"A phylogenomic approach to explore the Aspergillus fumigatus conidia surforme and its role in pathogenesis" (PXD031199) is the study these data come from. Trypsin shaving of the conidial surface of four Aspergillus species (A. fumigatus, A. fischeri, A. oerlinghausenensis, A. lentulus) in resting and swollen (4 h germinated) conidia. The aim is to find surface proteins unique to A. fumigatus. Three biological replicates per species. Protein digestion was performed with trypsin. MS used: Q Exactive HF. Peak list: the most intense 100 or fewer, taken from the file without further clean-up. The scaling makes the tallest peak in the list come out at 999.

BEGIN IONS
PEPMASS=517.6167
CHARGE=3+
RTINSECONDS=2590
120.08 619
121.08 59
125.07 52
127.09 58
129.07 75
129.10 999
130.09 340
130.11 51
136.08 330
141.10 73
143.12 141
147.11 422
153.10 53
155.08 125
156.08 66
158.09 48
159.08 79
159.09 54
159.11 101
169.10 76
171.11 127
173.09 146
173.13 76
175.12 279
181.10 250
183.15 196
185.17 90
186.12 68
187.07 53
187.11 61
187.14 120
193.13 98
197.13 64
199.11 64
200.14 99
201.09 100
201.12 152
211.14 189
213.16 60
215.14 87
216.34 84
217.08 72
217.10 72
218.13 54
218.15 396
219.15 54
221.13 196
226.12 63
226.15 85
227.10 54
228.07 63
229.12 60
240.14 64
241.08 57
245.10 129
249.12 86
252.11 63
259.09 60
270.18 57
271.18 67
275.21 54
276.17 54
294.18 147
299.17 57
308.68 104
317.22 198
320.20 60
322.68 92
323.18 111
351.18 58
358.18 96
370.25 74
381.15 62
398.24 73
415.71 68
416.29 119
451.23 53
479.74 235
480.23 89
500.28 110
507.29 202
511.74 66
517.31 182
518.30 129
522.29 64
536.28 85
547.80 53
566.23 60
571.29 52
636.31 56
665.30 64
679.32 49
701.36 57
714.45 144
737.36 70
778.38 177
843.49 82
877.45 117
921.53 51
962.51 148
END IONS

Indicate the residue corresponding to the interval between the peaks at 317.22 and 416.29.
The difference is 99.07, which corresponds to valine (V), residue mass 99.07.

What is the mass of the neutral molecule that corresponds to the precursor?
The expression (m/z − 1.00728) × 3 evaluates to 1549.828 Da.

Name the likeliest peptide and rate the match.
M[+15.9949]PLVGGHEGAGIVVAK (confident)

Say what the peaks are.
129.10 (y1-H2O), 147.11 (y1), 218.15 (y2), 130.09 (y1-NH3), 181.10 (b2-CH4SO), 507.29 (b6-CH4SO), 317.22 (y3), 201.12 (y2-NH3), 294.18 (b3-CH4SO), 714.45 (y8), 245.10 (b2), 416.29 (y4), 159.11 (y3^2), 200.14 (y2-H2O), 358.18 (b3), 843.49 (y9), 217.10 (a2), 511.74 (b11^2), 252.11 (int GGH), 381.15 (int GGHE), 351.18 (int VGGH), 299.17 (int GAGI), 270.18 (int LVG), 219.15 (y2 13C), 547.80 (y12^2), 571.29 (b6), 130.11 (y1-H2O 13C)

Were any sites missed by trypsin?
There are none.

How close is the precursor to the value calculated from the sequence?
Theory gives m/z 517.6168; the error is then -0.2 ppm.

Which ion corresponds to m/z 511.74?
m/z 511.74 is labelled b11^2, which refers to the first 11 residues (MPLVGGHEGAG), charge 2+.